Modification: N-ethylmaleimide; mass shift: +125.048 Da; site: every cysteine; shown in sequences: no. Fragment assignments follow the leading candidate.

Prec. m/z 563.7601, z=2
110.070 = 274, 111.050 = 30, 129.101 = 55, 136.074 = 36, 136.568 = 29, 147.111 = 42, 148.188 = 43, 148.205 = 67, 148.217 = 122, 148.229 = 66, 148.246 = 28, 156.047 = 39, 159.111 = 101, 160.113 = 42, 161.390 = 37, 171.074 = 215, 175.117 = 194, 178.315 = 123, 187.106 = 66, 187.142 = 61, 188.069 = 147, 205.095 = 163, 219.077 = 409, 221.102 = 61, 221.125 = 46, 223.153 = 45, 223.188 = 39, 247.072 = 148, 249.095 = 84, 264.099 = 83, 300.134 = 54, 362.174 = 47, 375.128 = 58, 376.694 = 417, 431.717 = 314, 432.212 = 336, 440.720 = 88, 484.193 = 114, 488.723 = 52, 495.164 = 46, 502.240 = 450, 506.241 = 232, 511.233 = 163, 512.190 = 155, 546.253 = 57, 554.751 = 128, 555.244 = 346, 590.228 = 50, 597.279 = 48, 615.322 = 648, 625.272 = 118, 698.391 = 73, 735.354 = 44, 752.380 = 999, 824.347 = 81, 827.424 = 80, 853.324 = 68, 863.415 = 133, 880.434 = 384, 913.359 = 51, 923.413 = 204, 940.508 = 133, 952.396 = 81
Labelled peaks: 110.070 immonium H, 175.117 y1, 219.077 a2, 247.072 b2, 375.128 b3, 376.694 y5++, 432.212 y6-NH3++, 440.720 y6++, 484.193 a4, 495.164 b4-NH3, 502.240 y3, 506.241 y7++, 512.190 b4, 554.751 p-H2O++, 555.244 p-NH3++, 597.279 a5, 615.322 y4, 625.272 b5, 735.354 y5-NH3, 752.380 y5, 853.324 b6, 863.415 y6-NH3, 880.434 y6, 952.396 b7
Likeliest peptide: DMQHLCVR
Confidence in the match: 99%
Mods: only the fixed ones | Monoisotopic mass: 1125.5059 Da | Error: -0.3 ppm | Explained intensity: 65% | Bond coverage: 7 of 7 | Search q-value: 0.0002 | Precursor neutral mass: 1125.506 Da | Stretches of unproven order: none

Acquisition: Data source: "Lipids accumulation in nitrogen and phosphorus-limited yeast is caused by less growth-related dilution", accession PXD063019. Species listed for the study: Yarrowia lipolytica and Rhodotorula toruloides. Sample details: strain: IFO0880; material: cells; method: label-free data-dependent acquisition, Orbitrap Fusion Lumos. The protease used was trypsin. Fragmentation | HCD.